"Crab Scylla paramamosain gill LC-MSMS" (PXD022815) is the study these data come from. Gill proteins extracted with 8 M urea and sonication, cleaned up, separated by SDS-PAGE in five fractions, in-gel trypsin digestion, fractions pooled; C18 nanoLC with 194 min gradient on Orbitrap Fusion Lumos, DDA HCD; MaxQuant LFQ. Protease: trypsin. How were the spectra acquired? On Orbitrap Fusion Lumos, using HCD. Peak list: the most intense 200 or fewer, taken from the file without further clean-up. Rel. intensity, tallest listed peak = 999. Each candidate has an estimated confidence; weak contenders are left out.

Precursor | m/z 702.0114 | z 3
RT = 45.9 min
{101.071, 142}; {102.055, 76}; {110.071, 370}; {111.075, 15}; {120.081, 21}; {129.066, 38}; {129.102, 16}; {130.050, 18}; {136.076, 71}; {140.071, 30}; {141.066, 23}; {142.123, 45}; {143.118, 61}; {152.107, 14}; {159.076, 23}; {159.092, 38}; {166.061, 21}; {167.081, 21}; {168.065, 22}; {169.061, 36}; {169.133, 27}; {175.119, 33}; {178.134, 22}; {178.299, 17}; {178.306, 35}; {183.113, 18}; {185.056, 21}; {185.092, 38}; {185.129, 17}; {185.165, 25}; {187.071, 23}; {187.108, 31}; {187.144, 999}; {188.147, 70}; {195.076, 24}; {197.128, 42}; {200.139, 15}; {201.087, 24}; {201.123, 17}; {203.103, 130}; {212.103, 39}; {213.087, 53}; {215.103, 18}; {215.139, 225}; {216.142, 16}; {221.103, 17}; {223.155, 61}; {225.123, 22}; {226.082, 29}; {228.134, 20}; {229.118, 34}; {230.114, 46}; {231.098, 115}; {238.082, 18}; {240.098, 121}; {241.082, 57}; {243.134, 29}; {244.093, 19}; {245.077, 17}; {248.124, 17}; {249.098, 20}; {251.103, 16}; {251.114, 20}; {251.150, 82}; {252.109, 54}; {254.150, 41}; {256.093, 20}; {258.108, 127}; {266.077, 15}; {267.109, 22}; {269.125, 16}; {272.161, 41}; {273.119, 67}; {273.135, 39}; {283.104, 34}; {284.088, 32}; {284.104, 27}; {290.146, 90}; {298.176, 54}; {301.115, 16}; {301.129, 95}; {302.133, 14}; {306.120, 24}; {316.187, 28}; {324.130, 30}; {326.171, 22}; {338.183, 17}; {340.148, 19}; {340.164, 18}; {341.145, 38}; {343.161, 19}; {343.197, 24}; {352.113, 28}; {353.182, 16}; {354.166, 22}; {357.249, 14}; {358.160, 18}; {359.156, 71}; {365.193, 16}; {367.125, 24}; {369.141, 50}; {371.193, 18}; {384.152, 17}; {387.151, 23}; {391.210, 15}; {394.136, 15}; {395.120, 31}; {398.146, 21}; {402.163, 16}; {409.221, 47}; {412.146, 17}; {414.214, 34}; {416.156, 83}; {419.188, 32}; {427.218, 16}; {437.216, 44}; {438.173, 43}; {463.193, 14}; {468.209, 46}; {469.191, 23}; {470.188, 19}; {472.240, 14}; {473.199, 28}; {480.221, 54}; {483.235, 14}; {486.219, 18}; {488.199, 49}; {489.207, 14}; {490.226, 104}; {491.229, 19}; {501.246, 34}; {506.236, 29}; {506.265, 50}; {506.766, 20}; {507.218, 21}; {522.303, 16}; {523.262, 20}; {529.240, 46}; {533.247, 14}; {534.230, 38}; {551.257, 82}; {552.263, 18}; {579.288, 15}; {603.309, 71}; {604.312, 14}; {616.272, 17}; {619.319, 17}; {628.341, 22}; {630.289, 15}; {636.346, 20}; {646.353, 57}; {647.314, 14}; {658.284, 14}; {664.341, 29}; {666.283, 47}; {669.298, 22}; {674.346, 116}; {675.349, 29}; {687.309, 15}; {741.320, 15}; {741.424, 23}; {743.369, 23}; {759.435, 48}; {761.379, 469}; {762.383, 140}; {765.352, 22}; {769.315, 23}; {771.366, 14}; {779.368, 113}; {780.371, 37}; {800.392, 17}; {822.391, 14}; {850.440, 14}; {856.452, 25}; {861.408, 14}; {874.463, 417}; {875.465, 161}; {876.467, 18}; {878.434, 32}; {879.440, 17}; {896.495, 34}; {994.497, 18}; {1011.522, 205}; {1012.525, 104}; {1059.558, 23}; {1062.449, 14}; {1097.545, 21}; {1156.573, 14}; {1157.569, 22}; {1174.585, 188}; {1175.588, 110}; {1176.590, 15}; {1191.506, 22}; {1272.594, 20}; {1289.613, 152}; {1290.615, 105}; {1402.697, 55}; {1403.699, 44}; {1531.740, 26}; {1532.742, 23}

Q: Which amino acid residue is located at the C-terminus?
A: D (aspartate).

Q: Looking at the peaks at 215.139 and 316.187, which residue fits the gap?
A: A gap of 101.048 fits threonine (T), residue mass 101.048.

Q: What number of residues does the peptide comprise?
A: Peptide length = 18 residues.

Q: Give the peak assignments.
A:
y2 +RD 290.146
y3 +E 419.188
y4 +A 490.226
y5 +I 603.309
y6 +A 674.346
y7 +S 761.379
y8 +L 874.463
y9 +H 1011.522
y9^2+ 506.265
y10 +Y 1174.585
y11 +D 1289.613
y12 +I 1402.697
y13 +E 1531.740
b2 +TL 215.139
b3 +T 316.187
y2-NH3 273.119
y3-NH3 402.163
y4-NH3 473.199
y7-H2O 743.369
y8-H2O 856.452
y9-NH3 994.497
y10-H2O 1156.573
y10-NH3^2+ 579.288
y11-NH3 1272.594
b2-H2O 197.128
b3-H2O 298.176
b4-H2O 427.218
a2 187.144
internal SA-H2O 141.066
internal SA 159.076
internal LS-H2O 183.113
internal AI 185.129
internal AE 201.087
internal LS 201.123
internal TE-CO 203.103
internal TE-H2O 213.087
internal HL-CO 223.155
internal EI-H2O 225.123
internal ID 229.118
internal EQ-CO 230.114
internal TE 231.098
internal EQ-H2O 240.098
internal EI 243.134
internal HL 251.150
internal LSA-H2O 254.150
internal EQ 258.108
internal LSA 272.161
internal YH-CO 273.135
internal YH 301.129
internal HLS 338.183
internal EID-H2O 340.148
internal TEQ-H2O 341.145
internal SAIA 343.197
internal QEI-H2O 353.182
internal EID 358.160
internal TEQ 359.156
internal EQE-H2O 369.141
internal QEI 371.193
internal EQE 387.151
internal HLSA 409.221
internal YHL 414.214
internal DYH 416.156
internal LTEQ 472.240
internal QEID 486.219
internal TEQE 488.199
internal YHLS 501.246
internal IDYH 529.240
imm. Q 101.071
imm. E 102.055
imm. H 110.071
imm. Y 136.076
imm. H iso1 111.075
a2 iso1 188.147
b2 iso1 216.142
internal YH iso1 302.133
internal TEQE iso1 489.207
y4 iso1 491.229
y9^2+ iso1 506.766
y5 iso1 604.312
y6 iso1 675.349
y7 iso1 762.383
y8 iso1 875.465
y8 iso2 876.467
y9 iso1 1012.525
y10 iso1 1175.588
y10 iso2 1176.590
y11 iso1 1290.615
y12 iso1 1403.699
y13 iso1 1532.742

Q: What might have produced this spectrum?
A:
1) TLTEQEIDYHLSAIAERD, 99%

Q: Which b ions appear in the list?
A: b2 and b3.

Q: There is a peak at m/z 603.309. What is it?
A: m/z 603.309, ion y5, the last 5 residues (IAERD), charge 1+.

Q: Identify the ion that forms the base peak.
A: The peak at m/z 187.144 is a2: the first 2 residues (TL), charge 1+, minus CO.

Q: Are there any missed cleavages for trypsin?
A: 1 found, after R17.